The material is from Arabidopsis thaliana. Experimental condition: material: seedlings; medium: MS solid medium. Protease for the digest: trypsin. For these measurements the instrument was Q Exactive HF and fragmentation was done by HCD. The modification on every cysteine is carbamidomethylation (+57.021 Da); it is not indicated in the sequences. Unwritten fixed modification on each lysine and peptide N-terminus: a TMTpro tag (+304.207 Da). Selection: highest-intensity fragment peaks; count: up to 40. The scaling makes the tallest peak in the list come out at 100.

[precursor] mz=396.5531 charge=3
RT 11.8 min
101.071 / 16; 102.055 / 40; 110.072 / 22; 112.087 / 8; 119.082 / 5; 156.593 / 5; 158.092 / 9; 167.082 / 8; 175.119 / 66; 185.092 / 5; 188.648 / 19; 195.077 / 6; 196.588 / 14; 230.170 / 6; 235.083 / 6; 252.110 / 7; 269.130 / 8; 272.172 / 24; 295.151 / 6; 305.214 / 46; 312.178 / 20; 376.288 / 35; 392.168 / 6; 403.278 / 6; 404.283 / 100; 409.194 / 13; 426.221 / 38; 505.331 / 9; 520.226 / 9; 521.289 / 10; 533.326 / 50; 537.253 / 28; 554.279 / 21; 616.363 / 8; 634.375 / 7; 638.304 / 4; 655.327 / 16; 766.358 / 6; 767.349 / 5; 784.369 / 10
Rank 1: VETQNHR
Conf.: confident, 99%
Elemental formula: C43[13C]7H83N15[15N]2O16 | Error: -0.4 ppm | Measured neutral mass: 1186.637 Da
Marked peaks:
101.071  imm. Q
102.055  imm. E
110.072  imm. H
112.087  imm. R-NH3
156.593  y2++
158.092  y1-NH3
175.119  y1
252.110  int. NH
269.130  y4-NH3++
295.151  y2-NH3
305.214  whole tag
312.178  y2
376.288  a1
404.283  b1
409.194  y3-NH3
426.221  y3
505.331  a2
533.326  b2
537.253  y4-NH3
554.279  y4
616.363  b3-H2O
634.375  b3
638.304  y5-NH3
655.327  y5
766.358  y6-H2O
767.349  y6-NH3
784.369  y6